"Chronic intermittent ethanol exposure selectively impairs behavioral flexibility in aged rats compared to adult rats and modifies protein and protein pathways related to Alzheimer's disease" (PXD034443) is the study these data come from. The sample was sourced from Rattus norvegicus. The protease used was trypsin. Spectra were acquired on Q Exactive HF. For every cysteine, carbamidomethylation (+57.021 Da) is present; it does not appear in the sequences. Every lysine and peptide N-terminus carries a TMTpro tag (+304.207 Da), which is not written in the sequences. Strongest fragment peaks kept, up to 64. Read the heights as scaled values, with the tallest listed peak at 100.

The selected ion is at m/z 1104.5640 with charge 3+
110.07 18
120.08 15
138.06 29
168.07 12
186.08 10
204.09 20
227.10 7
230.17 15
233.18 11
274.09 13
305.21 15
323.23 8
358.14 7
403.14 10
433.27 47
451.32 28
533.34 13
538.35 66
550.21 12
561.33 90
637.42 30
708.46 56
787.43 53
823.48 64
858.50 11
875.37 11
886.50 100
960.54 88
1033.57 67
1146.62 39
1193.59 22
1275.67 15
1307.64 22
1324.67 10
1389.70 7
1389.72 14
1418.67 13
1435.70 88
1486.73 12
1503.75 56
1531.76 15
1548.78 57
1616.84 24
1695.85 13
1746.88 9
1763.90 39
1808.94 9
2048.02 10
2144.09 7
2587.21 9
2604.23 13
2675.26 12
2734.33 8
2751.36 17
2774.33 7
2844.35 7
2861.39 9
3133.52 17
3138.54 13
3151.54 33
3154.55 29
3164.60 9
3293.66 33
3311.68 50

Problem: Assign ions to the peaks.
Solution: y1 +K (451.32), y2 +S (538.35), y3 +V (637.42), y4 +A (708.46), y5 +D (823.48), y6 +H (960.54), y7 +W (1146.62), y8 +E (1275.67), y9 +N (1389.70), y10 +N (1503.75), y11 +I (1616.84), y12 +F (1763.90), y20 (2751.36), b1 +Q (433.27), b2 +Q (561.33), b4 +PE (787.43), b5 +V (886.50), b6 +F (1033.57), b7 +C (1193.59), b8 +N (1307.64), b9 +Q (1435.70), b10 +I (1548.78), b11 +F (1695.85), b12 +I (1808.94), b18 (2604.23), b19 +A (2675.26), b20 +V (2774.33), b21 +S (2861.39), y10-NH3 (1486.73), y12-NH3 (1746.88), y20-NH3 (2734.33), b9-NH3 (1418.67), b10-NH3 (1531.76), b18-NH3 (2587.21), b21-NH3 (2844.35), a2 (533.34), a5 (858.50), parent (3311.68), int(PE) (227.10), int(NNE) (358.14), int(CNQ) (403.14), int(FCNQ) (550.21), Imm-H (110.07), Imm-F (120.08), cleaved tag (305.21)

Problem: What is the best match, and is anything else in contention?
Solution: QQPEVFCNQIFINNEWHDAVSK (confidence 99%)

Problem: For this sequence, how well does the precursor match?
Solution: Calculation gives m/z 1104.5636, hence an error of +0.3 ppm.